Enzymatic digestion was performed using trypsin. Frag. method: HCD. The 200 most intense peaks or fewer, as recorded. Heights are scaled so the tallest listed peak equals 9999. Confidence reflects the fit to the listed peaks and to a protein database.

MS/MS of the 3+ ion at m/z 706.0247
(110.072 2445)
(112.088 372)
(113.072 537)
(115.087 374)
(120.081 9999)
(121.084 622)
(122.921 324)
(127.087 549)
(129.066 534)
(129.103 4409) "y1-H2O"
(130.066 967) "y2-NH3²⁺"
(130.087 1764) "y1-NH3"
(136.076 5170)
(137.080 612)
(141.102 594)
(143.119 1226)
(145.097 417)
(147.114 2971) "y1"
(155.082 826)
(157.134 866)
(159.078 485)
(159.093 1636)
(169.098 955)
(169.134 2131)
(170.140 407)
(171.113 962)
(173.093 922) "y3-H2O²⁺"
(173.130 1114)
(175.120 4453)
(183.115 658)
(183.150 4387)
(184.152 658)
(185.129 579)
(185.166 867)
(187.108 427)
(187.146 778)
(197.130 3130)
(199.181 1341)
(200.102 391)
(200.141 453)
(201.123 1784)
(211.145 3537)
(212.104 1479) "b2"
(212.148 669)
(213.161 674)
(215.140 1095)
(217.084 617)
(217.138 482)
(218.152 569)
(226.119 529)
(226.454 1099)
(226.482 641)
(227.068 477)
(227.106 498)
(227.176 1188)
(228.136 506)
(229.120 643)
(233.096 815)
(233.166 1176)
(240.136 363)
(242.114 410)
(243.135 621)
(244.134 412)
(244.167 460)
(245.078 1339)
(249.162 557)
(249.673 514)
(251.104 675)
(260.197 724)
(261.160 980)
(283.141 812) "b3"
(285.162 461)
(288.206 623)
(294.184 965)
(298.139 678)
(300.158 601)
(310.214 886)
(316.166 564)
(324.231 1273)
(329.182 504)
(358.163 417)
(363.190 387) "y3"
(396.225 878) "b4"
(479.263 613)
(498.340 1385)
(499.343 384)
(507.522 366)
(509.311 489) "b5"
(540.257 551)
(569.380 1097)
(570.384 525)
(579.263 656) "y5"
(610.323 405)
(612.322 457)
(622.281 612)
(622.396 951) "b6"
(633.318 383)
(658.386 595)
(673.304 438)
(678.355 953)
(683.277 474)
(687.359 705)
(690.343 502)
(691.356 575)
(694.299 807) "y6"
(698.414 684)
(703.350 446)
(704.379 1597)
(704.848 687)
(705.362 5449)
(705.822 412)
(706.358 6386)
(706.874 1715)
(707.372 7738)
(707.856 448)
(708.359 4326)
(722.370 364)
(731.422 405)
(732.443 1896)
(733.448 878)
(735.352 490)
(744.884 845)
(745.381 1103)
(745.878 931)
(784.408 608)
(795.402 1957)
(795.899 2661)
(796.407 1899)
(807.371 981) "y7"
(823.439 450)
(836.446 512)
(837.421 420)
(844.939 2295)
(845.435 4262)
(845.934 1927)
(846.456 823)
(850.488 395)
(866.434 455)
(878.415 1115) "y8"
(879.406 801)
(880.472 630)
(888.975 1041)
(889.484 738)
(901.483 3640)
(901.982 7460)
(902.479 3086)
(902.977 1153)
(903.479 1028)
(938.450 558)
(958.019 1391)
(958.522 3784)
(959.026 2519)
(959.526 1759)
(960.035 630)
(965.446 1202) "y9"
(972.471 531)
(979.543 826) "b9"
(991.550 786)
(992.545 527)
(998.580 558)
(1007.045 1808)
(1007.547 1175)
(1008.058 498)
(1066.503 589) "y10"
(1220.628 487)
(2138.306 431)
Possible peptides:
  NPAILLLDEATSALDSESEK | very likely
Mods: none; Elemental formula: C90H150N22O36; Mass error: -2.9 ppm; Backbone bonds with an ion: 14 of 19; Observed mass: 2115.052 Da